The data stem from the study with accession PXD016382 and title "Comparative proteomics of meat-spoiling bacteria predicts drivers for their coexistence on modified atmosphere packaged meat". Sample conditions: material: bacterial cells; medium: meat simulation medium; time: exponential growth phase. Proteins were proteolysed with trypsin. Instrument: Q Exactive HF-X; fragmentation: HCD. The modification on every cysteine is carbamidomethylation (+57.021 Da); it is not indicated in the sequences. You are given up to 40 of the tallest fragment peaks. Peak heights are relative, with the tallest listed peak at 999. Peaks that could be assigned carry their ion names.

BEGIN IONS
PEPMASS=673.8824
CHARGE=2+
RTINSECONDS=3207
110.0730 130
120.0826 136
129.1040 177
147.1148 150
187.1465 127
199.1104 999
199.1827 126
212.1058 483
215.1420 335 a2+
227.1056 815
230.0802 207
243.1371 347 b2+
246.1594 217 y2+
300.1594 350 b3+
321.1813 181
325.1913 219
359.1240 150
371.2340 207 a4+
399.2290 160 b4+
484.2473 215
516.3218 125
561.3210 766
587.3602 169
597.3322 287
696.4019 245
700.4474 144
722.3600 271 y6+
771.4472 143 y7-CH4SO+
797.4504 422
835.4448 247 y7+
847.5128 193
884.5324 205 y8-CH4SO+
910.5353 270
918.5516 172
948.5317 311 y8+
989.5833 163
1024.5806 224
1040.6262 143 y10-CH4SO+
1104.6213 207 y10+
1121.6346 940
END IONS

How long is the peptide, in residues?
Residue count: 12.

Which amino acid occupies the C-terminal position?
The residue is arginine (R).

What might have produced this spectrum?
IEGVLLTM(+15.99)LDAR [0.99]
Probable co-eluting peptide: DNEAAFLAGVAAAK (2+, m/z 674.36): y1+ 147.1148, b2+ 230.0802, b3+ 359.1240, y6+ 516.3218, y7+ 587.3602, y8+ 700.4474, y9+ 847.5128, y10+ 918.5516